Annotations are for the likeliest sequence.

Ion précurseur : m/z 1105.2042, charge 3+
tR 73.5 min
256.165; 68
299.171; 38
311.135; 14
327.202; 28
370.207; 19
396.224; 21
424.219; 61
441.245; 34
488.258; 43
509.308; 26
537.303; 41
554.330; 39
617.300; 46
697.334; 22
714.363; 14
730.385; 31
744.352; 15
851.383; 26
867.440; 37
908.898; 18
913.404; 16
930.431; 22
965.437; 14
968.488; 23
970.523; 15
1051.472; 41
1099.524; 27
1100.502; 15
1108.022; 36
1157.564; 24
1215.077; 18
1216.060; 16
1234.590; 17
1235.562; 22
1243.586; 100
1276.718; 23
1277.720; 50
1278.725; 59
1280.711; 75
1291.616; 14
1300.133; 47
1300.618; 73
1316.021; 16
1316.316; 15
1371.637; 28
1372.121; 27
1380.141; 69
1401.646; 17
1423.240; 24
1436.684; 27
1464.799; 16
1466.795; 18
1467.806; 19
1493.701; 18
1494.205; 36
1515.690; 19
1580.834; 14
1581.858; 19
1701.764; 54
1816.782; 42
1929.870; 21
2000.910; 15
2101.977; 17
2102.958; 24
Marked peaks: y4 488.258; y5 617.300; y6 730.385; y7 867.440; y8 968.488; y9 1099.524; y11 1300.618; y12 1401.646; y13 1515.690; y15 1701.764; y15++ 851.383; y16 1816.782; y16++ 908.898; y17 1929.870; y17++ 965.437; y18 2000.910; y19 2101.977; y19++ 1051.472; y20++ 1108.022; y21++ 1157.564; y22++ 1215.077; y23++ 1243.586; y24++ 1300.133; y25++ 1380.141; y26++ 1436.684; y27++ 1493.701; b3 256.165; b4 327.202; b5 441.245; b6 554.330; b7 714.363; y23-H2O++ 1234.590; y24-NH3++ 1291.616; y25-NH3++ 1371.637; b5-NH3 424.219; b6-NH3 537.303; b7-NH3 697.334; int LAN 299.171; int ALAN 370.207; y27++ M+1 1494.205
Rank 1: AALANLC[+57.0215]IGDVITAIDGENTSNMTHLEAQNR isolated at M+1 0.90
PTMs: carbamidomethylation on C7 | Share of listed intensity explained: 70% | Backbone bonds with an ion: 23 of 30 | Source protein: PDZ and LIM domain protein 1 (PDLIM1, O00151) | Organism: Homo sapiens

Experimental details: In terms of species, the sample is from Homo sapiens. Sample details: strain: HCA2-hTert; material: primary fibroblasts; genotype: ATG5 knockout; treatment: heavy SILAC labeling (13C6 Arg, 13C6 Lys); time: 4 days of labeling; medium: SILAC MEM with 15% dialyzed FBS; setting: confluent quiescent culture; fraction: 6. Cleaved with trypsin. Method used for fragmentation: HCD.